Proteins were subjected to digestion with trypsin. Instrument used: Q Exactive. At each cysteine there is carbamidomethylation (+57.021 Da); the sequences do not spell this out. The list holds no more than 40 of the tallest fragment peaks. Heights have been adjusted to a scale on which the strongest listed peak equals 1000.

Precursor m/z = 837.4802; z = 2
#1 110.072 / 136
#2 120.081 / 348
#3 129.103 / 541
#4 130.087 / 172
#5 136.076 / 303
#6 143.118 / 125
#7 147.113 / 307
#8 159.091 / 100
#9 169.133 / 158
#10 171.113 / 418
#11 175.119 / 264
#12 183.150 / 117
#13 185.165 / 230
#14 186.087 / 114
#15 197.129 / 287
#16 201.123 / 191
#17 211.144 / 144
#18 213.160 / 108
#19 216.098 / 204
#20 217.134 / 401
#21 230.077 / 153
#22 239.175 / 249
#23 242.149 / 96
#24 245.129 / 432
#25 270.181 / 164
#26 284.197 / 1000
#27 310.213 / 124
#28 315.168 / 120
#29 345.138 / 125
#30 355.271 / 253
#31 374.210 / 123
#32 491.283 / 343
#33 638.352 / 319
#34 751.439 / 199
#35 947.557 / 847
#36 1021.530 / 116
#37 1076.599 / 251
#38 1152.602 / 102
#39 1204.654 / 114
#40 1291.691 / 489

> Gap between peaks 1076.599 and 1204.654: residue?
A gap of 128.055 fits glutamine (Q), residue mass 128.059.

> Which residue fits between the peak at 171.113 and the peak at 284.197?
The residue mass of leucine or isoleucine (L/I) is 113.084, which matches the gap of 113.084.

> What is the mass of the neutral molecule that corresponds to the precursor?
1672.946 Da, found by subtracting 1.00728 from the m/z and multiplying the difference by 2.

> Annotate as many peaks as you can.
[(147.113, "y(1) +K"), (491.283, "y(5)"), (638.352, "y(6) +F"), (751.439, "y(7) +L"), (947.557, "y(9) +PV"), (1076.599, "y(10) +E"), (1204.654, "y(11) +Q"), (1291.691, "y(12) +S"), (171.113, "b(2) +IG"), (284.197, "b(3) +L"), (129.103, "y(1)-H2O"), (130.087, "y(1)-NH3"), (143.118, "a(2)"), (169.133, "int PV-CO"), (185.165, "int LV-CO"), (197.129, "int PV"), (201.123, "int SI"), (213.160, "int LV"), (216.098, "int SQ"), (270.181, "int GLV"), (310.213, "int PVL"), (315.168, "int VSQ"), (345.138, "int SQE"), (120.081, "immonium F")]

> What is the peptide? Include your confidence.
IGLVSQEPVLFGSSIK
ID confidence: 0.99

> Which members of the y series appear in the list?
y1, y5, y6, y7, y9, y10, y11 and y12.